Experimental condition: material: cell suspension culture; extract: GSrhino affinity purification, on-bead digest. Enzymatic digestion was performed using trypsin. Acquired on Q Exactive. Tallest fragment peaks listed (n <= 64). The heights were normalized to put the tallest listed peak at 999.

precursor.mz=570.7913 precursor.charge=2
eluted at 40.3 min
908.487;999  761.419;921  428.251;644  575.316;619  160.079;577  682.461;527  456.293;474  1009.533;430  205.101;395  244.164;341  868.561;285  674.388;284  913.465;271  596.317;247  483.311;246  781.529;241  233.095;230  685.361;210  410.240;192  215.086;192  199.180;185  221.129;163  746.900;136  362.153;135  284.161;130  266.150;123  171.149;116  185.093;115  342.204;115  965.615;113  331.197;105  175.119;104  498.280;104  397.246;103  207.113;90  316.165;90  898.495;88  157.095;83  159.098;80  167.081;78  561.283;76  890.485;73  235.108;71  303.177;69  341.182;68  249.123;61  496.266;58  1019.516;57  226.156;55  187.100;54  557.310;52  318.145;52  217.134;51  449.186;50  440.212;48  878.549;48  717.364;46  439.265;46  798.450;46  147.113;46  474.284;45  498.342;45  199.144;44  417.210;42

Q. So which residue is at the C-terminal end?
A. Lysine, symbol K.

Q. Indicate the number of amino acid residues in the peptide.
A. It contains 10 residues.

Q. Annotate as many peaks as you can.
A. 147.11 = y1, 244.16 = y2, 331.20 = y3, 428.25 = y4, 575.32 = y5, 674.39 = y6, 761.42 = y7, 908.49 = y8, 1009.53 = y9, 233.10 = b2, 226.16 = y2-H2O, 410.24 = y4-H2O, 557.31 = y5-H2O, 890.49 = y8-H2O, 496.27 = y9-H2O++, 215.09 = b2-H2O, 362.15 = b3-H2O, 449.19 = b4-H2O, 205.10 = a2, 167.08 = int. PS-H2O, 185.09 = int. PS, 207.11 = int. FS-CO, 221.13 = int. TF-CO, 235.11 = int. FS, 249.12 = int. TF

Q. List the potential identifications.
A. MTFSVFPSPK
ID confidence: confident